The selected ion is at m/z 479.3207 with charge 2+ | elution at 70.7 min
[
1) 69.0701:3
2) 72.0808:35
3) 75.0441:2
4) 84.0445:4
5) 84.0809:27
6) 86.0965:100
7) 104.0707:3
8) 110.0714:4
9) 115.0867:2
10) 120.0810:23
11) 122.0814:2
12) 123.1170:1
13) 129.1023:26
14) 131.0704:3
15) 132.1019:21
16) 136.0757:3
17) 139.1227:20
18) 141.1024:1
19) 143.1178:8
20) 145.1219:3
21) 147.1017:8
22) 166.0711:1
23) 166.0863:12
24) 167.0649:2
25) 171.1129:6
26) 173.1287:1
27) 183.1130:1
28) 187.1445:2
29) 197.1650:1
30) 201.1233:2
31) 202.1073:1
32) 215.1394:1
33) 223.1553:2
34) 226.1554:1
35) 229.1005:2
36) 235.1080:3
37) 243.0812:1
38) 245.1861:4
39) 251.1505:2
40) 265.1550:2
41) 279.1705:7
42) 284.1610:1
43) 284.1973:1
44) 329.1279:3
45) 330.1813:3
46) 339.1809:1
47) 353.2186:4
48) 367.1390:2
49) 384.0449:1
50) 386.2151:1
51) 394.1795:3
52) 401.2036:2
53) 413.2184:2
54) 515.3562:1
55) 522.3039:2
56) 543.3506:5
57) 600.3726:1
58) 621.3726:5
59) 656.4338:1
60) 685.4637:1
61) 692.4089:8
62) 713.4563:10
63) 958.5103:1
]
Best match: KISTIIGIL (98%)
Molecular formula: C45H84N10O12
Precursor mass error: -0.2 ppm
Matched intensity: 41%
Cleavages seen: 4 of 8
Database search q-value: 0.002
Protein match: WD repeat- and FYVE domain-containing protein 4 (WDFY4, Q6ZS81)
Species: Homo sapiens
Measured neutral mass: 956.627 Da
Annotation:
| m/z | ion |
|---|---|
| 84.0809 | imm. K-NH3 |
| 86.0965 | imm. L/I |
| 132.1019 | y1 |
| 245.1861 | y2 |
| 284.1973 | y3-H2O |
| 515.3562 | a5 |
| 543.3506 | b5 |
| 656.4338 | b6 |
| 685.4637 | a7 |
| 713.4563 | b7 |

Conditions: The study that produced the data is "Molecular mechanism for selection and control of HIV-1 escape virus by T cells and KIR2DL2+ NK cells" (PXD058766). The study's record names Homo sapiens and Human immunodeficiency virus 1. Recorded for this sample: strain: CD4.221-C*12:02; material: B lymphoblastoid cells; treatment: HIV-1 NL4-3 PolV472A infection; genotype: virus Pol V472A mutant; time: 3 days post infection; extract: HLA class I peptides (W6/32 immunoprecipitation); fraction: even fraction pool. The peptides were analyzed without enzymatic digestion. MS used: Q Exactive HF.